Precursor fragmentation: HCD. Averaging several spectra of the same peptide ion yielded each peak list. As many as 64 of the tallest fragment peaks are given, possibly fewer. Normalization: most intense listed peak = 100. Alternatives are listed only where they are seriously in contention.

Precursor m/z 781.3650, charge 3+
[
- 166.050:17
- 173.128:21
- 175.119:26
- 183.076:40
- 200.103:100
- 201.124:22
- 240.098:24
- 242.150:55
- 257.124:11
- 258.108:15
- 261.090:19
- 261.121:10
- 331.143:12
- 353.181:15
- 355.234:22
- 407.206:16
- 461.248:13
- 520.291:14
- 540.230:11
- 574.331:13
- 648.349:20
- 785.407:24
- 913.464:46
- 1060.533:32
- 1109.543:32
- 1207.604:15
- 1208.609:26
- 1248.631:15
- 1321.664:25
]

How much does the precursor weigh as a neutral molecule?
Multiplying (m/z − 1.00728) by 3 gives a neutral mass of 2341.073 Da.

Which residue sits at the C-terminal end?
Arginine (R).

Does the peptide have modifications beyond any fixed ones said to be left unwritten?
No, nothing to report.

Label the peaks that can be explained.
b(2) = 200.103, int QL = 242.150, y(8) = 913.464, b(2)-NH3 = 183.076, y(9) = 1060.533, y(1) = 175.119, y(6) = 785.407, int EQ-H2O = 240.098, y(5) = 648.349, int ME = 261.090, y(3) = 407.206, int EQ = 258.108, y(10) = 1207.604, y(4) = 520.291, b(3) = 331.143, int QQ = 257.124

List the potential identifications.
AQMEQQFSANFFGAHQLTMR (0.99)

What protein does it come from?
Uncharacterized oxidoreductase YbbO (ybbO, P0AFP4), residues 109 to 128.

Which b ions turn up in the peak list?
b2 and b3.